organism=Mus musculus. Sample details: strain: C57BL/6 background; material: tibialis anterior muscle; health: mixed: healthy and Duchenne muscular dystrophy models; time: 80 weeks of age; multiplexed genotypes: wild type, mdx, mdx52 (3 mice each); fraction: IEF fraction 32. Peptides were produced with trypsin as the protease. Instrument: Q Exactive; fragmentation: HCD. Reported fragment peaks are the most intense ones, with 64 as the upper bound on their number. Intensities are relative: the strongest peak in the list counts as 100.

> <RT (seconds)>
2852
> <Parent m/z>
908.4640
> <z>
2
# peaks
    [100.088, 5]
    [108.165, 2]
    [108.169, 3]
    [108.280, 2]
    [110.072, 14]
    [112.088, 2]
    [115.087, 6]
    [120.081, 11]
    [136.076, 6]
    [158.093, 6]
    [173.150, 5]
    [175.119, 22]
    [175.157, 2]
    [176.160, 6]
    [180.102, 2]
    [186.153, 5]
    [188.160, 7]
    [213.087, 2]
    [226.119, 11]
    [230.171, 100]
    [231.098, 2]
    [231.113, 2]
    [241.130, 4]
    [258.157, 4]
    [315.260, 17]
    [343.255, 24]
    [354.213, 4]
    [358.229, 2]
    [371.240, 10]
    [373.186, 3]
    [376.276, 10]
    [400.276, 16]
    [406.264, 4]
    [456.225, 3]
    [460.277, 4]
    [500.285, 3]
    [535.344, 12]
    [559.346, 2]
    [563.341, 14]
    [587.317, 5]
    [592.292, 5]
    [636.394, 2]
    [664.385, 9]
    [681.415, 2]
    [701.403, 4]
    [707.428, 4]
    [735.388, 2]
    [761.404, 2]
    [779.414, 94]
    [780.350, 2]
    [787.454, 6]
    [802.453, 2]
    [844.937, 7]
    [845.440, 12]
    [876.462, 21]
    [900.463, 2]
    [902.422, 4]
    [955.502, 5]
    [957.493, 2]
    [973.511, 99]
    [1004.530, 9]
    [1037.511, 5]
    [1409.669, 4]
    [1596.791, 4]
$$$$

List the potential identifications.
1. [TMT6plex]-LGYTDPQFTELM[Oxidation]R, probability 99%

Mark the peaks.
imm R-NH3 at 112.088, imm F at 120.081, imm Y at 136.076, y1-NH3 at 158.093, y1 at 175.119, internal DP at 213.087, internal PQ at 226.119, cleaved tag at 230.171, internal TE at 231.098, y2-CH4SO at 258.157, a1 at 315.260, b1 at 343.255, y3-CH4SO at 371.240, internal PQF at 373.186, b2 at 400.276, y4-CH4SO at 500.285, a3 at 535.344, b3 at 563.341, a4 at 636.394, b4 at 664.385, b5-H2O at 761.404, b5 at 779.414, b6 at 876.462, y8-CH4SO at 973.511, b7 at 1004.530, y8 at 1037.511, y12-CH4SO at 1409.669

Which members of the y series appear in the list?
y1 and y8.

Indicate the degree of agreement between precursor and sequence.
Taking 908.4611 as the calculated m/z, the error equals +3.2 ppm.

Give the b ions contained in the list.
b1, b2, b3, b4, b5, b6 and b7.